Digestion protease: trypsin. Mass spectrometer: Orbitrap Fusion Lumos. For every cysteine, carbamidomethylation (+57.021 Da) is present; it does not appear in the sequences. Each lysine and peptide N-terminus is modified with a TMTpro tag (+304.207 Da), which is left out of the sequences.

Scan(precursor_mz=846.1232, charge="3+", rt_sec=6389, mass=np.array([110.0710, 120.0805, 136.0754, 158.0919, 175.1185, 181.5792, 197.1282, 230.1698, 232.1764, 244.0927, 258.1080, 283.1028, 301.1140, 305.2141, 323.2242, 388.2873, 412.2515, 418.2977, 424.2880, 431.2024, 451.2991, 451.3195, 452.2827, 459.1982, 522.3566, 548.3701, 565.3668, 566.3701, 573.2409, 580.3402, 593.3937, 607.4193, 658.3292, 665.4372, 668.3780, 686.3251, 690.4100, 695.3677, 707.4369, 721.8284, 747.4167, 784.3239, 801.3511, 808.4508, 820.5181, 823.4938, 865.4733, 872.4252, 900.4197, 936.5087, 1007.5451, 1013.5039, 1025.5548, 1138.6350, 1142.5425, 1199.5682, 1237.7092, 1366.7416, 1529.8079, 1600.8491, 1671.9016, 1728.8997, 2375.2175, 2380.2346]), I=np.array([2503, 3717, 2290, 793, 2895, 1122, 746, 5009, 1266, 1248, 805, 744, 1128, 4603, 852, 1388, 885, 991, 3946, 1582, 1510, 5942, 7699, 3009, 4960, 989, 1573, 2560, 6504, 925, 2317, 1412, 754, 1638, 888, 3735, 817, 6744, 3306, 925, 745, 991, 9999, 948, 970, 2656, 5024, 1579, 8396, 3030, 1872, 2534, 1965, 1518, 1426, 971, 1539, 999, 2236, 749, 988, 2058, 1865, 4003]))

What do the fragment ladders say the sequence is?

From precursor m/z 846.1232 and charge 3+, the neutral mass comes to 2535.348 Da.

For the y series, read from the C-terminus and start from water plus a proton (19.018):
y1 175.1185: +156.1007 = R
y2 607.4193: +432.3008 = K(+304.21)
y4 823.4938: +216.0745 = tentatively D + T, or E + S, order unknown
y6 1025.5548: +202.0610 = tentatively A + M, or D + S, order unknown
y7 1138.6350: +113.0802 = L/I
y8 1237.7092: +99.0742 = V
y9 1366.7416: +129.0324 = E
y10 1529.8079: +163.0663 = Y
y11 1600.8491: +71.0412 = A
y ion 1728.8997: +128.0506 = tentatively Q, or A + G, order unknown
Spacing between the final y ion and MH+: 807.46 = a stretch of undetermined residues

b series (read from the N-terminus; start 1.007, a proton):
b1 452.2827: +451.2754 = F with the terminal +304.21
b2 580.3402: +128.0575 = Q
b3 695.3677: +115.0275 = D
b4 808.4508: +113.0831 = L/I
b5 865.4733: +57.0225 = G
b6 936.5087: +71.0354 = A
b7 1007.5451: +71.0364 = A

Combined: FQDLGAAYEVL[gap 202.0610][gap 216.0745]KR. These steps give only the mass of each gap. Each L may be isoleucine.

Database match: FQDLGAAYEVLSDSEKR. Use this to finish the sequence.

The gap of 202.0610 is SD, calculated 202.059.
The gap of 216.0745 is SE, calculated 216.075.
Whole peptide: calculated 2535.347 Da, measured 2535.348.

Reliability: 99%
Annotated peaks: 452.2827 -> b1+ | 695.3677 -> b3+ | 865.4733 -> b5+ | 305.2141 -> whole tag | 424.2880 -> a1+ | 120.0805 -> immonium F | 936.5087 -> b6+ | 175.1185 -> y1+ | 823.4938 -> y4+ | 136.0754 -> immonium Y | 1529.8079 -> y10+ | 1728.8997 -> y13+ | 1025.5548 -> y6+ | 1007.5451 -> b7+ | 1237.7092 -> y8+ | 1138.6350 -> y7+ | 607.4193 -> y2+ | 1366.7416 -> y9+ | 808.4508 -> b4+ | 580.3402 -> b2+ | 412.2515 -> y4++ | 158.0919 -> y1-NH3+ | 1600.8491 -> y11+